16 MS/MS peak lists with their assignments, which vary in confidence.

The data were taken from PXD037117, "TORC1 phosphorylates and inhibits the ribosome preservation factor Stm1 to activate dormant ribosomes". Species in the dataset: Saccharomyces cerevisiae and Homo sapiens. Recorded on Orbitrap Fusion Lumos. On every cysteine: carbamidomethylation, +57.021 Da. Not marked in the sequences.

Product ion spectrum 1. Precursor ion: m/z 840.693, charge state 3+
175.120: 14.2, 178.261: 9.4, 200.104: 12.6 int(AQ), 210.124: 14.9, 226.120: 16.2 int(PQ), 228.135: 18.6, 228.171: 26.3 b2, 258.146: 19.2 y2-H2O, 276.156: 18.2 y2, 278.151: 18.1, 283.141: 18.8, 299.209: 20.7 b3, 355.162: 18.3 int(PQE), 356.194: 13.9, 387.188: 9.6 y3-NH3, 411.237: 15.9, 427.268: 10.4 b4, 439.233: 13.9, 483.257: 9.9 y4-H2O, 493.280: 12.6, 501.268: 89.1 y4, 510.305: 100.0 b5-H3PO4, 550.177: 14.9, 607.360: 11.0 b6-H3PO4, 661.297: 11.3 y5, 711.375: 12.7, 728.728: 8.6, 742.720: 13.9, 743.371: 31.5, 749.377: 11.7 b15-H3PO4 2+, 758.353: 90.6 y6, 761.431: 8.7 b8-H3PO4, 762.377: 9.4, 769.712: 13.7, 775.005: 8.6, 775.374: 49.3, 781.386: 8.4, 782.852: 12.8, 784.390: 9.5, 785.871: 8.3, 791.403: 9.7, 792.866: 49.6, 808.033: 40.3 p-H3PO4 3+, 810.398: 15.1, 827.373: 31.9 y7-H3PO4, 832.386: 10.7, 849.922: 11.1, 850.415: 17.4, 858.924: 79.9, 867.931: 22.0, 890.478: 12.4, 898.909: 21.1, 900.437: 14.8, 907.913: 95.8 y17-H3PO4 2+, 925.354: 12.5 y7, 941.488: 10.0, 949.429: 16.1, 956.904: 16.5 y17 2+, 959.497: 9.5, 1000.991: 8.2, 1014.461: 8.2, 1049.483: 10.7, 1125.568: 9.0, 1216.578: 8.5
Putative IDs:
- VKAQT[+79.9663]PPGPSLS[+79.9663]GSKS[+79.9663]PCPQEK	0.45
- VKAQT[+79.9663]PPGPS[+79.9663]LSGSKS[+79.9663]PCPQEK	0.30
- VKAQT[+79.9663]PPGPSLSGS[+79.9663]KS[+79.9663]PCPQEK	0.25

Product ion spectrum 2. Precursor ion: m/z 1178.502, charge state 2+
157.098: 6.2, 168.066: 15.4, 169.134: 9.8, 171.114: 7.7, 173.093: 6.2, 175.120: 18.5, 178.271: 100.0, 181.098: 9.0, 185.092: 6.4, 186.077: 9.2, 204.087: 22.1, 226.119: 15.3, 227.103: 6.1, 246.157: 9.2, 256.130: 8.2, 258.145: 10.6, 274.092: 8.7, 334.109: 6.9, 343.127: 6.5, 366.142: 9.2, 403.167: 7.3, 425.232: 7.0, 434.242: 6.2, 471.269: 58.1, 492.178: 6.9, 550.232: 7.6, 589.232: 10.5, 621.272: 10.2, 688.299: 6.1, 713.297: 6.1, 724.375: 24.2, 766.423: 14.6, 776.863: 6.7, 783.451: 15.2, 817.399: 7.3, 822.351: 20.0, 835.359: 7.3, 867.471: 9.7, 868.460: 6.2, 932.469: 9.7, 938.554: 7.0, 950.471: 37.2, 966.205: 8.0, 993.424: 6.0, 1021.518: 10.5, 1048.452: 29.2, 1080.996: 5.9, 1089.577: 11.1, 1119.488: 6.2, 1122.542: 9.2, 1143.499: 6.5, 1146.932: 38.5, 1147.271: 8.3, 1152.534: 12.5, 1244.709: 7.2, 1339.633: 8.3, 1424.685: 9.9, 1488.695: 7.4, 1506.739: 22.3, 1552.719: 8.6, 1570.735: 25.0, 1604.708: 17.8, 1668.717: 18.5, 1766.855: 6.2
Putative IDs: no peptide assigned

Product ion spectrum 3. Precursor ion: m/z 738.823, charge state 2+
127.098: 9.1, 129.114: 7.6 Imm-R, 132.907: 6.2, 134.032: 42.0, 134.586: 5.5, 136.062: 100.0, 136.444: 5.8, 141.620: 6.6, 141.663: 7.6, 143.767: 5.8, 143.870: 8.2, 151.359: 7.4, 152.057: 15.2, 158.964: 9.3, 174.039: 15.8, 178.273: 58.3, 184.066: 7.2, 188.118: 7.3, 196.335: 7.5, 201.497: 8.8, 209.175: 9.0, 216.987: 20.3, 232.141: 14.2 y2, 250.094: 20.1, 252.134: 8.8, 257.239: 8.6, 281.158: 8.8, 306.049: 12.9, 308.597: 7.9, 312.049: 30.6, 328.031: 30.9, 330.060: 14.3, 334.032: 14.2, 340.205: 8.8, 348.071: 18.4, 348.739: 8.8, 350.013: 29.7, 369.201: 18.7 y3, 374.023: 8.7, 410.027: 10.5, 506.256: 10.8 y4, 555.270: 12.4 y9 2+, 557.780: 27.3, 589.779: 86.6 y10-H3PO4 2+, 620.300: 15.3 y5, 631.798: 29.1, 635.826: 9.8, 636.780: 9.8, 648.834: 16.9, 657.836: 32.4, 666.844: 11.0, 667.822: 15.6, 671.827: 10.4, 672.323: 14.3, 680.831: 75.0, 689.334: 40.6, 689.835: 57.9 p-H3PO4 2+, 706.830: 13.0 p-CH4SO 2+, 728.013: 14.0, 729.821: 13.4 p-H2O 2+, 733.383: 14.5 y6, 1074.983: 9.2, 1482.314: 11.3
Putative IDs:
- VTS[+79.9663]M[+15.9949]TQLNHHGR	0.90

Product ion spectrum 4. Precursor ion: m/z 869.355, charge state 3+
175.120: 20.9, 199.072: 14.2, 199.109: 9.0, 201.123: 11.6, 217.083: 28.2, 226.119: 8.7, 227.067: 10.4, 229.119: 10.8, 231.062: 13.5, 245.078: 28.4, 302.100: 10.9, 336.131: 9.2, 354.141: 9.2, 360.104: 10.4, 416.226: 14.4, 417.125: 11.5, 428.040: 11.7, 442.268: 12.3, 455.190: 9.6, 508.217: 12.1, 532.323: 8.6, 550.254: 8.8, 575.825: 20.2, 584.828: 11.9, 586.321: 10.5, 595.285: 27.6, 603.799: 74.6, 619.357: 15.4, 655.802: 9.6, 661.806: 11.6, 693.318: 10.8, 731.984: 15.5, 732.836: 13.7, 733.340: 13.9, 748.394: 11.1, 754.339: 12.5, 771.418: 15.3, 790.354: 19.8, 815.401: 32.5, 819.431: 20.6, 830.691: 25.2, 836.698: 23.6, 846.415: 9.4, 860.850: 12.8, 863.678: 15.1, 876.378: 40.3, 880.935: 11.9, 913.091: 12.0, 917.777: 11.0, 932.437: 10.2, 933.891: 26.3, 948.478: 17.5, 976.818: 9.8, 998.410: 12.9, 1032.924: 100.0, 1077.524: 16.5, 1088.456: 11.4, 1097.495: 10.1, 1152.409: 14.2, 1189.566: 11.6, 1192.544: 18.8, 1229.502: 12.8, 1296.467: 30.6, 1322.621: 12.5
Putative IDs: no reliable match

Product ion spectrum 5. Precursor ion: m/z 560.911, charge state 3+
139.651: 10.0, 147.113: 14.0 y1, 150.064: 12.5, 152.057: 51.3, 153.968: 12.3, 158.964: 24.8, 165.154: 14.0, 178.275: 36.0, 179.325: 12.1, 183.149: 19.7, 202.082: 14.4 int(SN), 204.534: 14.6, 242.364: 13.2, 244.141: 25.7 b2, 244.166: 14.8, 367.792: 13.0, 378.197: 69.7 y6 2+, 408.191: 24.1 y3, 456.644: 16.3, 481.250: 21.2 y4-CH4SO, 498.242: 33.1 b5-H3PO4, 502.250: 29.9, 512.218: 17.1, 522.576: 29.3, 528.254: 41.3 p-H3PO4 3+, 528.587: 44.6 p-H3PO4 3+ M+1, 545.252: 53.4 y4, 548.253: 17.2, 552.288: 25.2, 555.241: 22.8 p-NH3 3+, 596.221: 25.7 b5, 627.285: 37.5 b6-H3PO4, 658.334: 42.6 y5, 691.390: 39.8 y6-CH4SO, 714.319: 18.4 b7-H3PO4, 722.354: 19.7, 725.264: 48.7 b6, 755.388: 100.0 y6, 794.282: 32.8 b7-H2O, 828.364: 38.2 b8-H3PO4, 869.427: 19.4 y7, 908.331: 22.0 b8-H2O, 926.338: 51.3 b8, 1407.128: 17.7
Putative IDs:
- RSS[+79.9663]ANESNPLHM[+15.9949]NK	0.75
- RS[+79.9663]SANESNPLHM[+15.9949]NK	0.25

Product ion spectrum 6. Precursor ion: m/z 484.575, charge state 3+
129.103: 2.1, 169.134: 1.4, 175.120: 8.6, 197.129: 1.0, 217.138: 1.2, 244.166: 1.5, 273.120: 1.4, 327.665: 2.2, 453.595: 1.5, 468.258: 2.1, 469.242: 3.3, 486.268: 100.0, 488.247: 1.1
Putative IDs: unidentified

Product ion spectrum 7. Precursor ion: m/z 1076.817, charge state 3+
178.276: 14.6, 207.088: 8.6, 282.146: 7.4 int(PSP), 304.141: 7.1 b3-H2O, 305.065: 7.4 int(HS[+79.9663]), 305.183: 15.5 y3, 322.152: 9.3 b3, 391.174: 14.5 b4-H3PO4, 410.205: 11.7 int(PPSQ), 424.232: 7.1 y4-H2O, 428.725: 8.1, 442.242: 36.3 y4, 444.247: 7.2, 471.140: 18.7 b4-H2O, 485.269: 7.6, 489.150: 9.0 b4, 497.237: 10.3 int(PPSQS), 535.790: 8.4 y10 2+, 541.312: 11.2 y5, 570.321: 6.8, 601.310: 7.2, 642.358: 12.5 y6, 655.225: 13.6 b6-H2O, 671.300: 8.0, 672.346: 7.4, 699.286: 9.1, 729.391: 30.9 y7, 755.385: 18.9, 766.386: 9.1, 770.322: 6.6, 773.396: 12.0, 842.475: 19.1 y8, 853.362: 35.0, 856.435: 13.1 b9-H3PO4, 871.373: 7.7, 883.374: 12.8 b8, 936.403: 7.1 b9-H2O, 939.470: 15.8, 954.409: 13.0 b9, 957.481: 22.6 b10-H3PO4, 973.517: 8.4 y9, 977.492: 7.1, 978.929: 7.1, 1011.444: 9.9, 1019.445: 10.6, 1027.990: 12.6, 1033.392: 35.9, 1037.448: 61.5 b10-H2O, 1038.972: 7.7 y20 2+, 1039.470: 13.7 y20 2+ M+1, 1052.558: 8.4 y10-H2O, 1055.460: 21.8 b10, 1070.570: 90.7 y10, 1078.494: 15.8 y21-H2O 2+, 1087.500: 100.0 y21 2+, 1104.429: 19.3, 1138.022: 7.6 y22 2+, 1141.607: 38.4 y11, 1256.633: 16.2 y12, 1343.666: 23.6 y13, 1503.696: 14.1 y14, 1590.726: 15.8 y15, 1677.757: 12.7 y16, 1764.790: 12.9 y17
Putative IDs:
- SPHS[+79.9663]PSPIATPPSQSSSCSDAPMLSTVHSAK	0.95

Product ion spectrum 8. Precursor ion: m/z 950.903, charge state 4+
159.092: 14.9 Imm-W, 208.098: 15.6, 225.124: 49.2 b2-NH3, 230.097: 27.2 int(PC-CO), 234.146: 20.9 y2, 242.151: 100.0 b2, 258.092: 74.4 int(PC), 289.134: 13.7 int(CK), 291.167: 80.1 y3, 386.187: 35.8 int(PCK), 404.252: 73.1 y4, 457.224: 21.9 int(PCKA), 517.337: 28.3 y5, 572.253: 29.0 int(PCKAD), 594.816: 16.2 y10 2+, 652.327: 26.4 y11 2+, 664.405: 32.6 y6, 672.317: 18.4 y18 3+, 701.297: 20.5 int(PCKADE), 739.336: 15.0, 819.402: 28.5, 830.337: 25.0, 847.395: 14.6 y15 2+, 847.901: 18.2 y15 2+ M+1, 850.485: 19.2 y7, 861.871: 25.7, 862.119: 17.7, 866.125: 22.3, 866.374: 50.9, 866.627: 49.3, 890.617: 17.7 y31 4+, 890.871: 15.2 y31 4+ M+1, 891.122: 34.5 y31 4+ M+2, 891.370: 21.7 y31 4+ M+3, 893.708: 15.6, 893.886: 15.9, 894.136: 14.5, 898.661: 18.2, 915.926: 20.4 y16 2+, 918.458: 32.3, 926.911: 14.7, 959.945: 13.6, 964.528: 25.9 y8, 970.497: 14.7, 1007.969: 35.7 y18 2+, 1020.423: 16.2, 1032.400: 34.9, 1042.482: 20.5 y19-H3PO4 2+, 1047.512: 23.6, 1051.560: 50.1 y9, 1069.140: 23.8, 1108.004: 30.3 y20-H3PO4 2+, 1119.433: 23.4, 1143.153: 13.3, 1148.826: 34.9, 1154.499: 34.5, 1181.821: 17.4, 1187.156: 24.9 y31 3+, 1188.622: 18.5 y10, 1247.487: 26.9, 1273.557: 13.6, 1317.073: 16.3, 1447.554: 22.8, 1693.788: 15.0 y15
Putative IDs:
- IQPCKADEESDSQMS[+79.9663]PSHSSTDDHSNWFIIGSK	0.98

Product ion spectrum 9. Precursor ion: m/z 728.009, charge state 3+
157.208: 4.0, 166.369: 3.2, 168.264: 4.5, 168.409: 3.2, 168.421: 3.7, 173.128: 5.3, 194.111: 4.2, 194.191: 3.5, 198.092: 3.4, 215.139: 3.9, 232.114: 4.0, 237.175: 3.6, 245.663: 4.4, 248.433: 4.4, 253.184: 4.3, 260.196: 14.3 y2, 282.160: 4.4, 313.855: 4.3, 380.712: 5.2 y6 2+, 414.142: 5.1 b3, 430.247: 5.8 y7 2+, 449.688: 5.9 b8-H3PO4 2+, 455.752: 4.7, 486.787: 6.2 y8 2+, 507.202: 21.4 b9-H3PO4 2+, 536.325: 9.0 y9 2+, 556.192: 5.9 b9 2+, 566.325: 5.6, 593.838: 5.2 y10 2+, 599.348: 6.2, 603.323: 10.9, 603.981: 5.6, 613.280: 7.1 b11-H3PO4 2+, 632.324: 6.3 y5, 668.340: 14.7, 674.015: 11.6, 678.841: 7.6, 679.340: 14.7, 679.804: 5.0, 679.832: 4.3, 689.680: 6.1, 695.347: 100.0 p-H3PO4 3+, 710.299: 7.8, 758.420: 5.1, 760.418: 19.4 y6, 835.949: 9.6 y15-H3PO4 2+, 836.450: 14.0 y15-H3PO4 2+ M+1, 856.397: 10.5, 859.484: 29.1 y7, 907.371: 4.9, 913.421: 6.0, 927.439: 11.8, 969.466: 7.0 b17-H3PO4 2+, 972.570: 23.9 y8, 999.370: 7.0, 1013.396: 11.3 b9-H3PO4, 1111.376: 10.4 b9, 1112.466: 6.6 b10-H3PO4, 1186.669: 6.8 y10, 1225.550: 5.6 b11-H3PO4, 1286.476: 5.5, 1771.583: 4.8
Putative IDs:
- M[+15.9949]EHS[+79.9663]SLSQDVLVKENEIK	0.40
- M[+15.9949]EHSS[+79.9663]LSQDVLVKENEIK	0.35
- M[+15.9949]EHSSLS[+79.9663]QDVLVKENEIK	0.25

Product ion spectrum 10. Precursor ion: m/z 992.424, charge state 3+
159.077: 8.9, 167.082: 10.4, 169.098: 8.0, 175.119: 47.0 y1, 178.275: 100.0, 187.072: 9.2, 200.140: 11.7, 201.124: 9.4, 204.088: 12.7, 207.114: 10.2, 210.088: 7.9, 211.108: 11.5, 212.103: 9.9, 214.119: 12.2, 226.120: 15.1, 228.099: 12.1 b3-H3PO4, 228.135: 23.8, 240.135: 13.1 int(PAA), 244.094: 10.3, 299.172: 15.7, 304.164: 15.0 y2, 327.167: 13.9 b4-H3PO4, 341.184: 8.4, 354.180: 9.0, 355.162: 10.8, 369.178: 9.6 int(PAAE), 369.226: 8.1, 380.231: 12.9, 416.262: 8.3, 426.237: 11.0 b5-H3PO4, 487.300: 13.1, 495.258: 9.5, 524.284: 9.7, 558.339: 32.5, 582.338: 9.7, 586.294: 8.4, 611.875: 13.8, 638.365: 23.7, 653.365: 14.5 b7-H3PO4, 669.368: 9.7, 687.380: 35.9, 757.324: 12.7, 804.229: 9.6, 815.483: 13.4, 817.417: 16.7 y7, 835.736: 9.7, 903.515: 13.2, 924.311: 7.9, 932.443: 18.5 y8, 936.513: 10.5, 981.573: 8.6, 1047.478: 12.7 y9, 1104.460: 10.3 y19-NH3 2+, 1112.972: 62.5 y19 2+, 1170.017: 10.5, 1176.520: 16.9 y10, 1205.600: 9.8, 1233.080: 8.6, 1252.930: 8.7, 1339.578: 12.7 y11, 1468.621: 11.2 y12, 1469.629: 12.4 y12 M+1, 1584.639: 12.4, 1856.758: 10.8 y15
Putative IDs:
- S[+79.9663]TGVVNIPAAECLDEYEDDEAGQKER	0.70
- ST[+79.9663]GVVNIPAAECLDEYEDDEAGQKER	0.25

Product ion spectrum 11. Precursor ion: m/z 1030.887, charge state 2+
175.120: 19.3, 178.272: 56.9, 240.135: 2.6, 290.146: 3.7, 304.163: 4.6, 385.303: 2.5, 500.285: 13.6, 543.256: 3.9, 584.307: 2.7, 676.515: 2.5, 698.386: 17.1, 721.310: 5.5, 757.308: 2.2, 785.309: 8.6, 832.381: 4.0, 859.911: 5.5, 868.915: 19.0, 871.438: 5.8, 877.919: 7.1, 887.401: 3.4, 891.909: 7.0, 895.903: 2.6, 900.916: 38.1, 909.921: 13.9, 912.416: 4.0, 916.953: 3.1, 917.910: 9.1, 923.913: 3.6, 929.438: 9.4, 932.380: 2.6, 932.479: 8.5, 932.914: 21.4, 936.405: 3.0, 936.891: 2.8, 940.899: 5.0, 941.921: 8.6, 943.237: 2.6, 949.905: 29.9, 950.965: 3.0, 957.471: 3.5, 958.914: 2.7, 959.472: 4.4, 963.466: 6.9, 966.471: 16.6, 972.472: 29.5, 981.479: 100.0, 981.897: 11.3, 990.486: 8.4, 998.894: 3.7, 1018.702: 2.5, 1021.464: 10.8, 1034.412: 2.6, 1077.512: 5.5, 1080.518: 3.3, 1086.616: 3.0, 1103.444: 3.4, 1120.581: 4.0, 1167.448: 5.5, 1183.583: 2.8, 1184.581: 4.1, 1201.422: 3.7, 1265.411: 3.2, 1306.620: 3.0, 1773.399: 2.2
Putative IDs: no peptide assigned

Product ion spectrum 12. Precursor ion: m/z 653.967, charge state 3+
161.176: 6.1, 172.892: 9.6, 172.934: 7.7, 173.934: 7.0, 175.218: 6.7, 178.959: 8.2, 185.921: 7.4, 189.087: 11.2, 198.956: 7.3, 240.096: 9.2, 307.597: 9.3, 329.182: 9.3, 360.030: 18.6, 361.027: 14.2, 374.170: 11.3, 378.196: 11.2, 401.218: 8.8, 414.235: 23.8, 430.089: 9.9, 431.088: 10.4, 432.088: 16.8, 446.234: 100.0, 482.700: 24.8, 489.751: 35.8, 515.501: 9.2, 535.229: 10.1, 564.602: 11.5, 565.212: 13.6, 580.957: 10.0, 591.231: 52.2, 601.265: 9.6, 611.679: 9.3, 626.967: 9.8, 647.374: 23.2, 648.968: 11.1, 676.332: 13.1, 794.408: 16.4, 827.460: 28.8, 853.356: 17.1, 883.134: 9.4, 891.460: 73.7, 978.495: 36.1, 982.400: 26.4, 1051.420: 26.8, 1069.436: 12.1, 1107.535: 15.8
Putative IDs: none found

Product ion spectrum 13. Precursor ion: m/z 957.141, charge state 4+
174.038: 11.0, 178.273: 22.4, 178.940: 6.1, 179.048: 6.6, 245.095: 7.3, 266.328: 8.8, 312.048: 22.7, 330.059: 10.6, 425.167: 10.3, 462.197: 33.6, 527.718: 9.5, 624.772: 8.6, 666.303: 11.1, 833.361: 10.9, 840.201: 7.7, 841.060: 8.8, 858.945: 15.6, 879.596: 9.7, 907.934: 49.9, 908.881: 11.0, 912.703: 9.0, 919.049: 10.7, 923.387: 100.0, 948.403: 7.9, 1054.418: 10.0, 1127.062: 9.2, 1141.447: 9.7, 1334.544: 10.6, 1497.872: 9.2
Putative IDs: none found

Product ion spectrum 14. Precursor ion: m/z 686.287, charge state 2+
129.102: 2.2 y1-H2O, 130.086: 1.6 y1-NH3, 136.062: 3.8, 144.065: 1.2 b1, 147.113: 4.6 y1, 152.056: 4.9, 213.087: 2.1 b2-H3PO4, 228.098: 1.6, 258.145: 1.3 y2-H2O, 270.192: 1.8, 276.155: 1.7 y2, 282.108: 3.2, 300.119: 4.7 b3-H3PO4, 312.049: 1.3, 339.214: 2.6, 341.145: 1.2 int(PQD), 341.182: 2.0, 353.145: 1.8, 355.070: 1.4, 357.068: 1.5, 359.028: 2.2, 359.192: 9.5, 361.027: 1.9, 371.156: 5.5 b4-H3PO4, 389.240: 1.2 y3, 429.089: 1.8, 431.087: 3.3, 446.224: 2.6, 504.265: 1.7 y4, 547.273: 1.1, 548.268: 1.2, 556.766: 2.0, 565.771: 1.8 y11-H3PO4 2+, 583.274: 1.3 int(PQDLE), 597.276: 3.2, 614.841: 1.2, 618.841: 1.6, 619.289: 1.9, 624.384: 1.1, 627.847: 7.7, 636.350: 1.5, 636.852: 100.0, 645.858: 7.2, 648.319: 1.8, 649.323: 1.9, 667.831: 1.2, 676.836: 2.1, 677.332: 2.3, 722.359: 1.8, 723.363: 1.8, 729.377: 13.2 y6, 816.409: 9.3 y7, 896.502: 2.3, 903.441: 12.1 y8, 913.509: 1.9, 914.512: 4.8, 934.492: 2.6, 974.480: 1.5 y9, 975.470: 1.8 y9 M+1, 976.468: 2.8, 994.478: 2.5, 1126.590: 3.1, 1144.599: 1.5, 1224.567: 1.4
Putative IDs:
- [+42.0106]-TS[+79.9663]SASSPQDLEK	0.60
- [+42.0106]-TSS[+79.9663]ASSPQDLEK	0.35

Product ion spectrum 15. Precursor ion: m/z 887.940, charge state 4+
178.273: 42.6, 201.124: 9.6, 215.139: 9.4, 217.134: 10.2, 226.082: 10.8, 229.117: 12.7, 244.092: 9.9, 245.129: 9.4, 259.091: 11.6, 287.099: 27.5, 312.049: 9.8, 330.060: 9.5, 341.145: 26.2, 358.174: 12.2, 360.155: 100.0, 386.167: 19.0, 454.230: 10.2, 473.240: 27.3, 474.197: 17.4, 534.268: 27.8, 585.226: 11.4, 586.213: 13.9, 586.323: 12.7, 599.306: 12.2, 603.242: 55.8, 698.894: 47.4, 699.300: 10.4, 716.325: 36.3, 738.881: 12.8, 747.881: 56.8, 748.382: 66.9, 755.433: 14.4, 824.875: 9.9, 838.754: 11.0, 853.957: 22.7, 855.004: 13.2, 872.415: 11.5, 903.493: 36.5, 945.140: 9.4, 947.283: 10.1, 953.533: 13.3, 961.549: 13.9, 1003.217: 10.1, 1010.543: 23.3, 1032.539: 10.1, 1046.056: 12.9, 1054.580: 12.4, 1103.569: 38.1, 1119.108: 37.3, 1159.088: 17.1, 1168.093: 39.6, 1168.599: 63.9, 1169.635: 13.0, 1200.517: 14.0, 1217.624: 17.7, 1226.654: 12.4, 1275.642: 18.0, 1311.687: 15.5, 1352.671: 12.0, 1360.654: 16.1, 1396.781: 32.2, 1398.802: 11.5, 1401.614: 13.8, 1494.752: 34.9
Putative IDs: unknown

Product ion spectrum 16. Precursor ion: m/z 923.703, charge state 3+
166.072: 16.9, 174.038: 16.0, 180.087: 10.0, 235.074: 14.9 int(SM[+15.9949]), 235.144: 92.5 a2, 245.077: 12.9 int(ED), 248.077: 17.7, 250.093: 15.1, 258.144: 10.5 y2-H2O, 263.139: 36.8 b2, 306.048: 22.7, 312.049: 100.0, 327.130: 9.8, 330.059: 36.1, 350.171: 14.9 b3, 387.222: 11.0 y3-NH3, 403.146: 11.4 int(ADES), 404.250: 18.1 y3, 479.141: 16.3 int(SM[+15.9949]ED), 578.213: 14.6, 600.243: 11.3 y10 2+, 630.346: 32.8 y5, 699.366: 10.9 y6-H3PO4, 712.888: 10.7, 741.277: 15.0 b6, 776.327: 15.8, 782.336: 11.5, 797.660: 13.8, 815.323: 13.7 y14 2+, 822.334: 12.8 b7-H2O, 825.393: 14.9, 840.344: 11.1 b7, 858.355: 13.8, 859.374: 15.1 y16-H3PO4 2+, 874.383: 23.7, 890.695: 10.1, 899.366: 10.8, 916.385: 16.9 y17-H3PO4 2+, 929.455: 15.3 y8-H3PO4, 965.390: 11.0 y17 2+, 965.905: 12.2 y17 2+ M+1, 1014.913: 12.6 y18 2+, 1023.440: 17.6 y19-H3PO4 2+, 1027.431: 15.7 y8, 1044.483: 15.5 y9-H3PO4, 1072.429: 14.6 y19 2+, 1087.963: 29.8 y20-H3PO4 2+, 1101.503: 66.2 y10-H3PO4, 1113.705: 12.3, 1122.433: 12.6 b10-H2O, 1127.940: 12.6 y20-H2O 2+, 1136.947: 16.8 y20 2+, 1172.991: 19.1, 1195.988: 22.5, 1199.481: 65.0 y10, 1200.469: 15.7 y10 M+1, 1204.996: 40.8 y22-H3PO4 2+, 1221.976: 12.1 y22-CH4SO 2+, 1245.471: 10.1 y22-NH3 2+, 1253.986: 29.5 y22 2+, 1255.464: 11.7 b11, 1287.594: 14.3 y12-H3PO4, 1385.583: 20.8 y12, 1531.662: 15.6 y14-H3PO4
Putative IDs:
- VYSM[+15.9949]EDVNDADESVGDTES[+79.9663]PEKEK	0.98